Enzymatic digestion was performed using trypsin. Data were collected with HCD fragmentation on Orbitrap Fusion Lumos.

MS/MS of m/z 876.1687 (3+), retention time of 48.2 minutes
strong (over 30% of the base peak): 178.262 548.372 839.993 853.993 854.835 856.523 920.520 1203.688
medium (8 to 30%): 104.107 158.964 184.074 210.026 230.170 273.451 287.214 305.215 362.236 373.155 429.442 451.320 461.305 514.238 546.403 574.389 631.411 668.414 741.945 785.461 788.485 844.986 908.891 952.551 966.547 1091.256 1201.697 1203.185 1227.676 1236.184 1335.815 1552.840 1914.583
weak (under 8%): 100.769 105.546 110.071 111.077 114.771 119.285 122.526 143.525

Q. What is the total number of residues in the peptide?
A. Length: 15 residues.

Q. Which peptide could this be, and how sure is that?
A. [+304.2071]-GVIVDK[+304.2071]DFSHPQM[+15.9949]PK[+304.2071] (prob. 0.99)

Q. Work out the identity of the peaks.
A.
110.071: immonium H
305.215: whole tag
362.236: b1+
373.155: int PQM[+15.9949]
451.320: y1+
461.305: b2+
548.372: y2+
574.389: b3+
631.411: y3-CH4SO+
668.414: b7++
741.945: b8++
785.461: b9++
788.485: b5+
844.986: b10-H2O++
853.993: b10++
854.835: precursor-CH4SO+++
856.523: y5-CH4SO+
920.520: y5+
966.547: b12++
1227.676: y8-CH4SO+
1335.815: b7+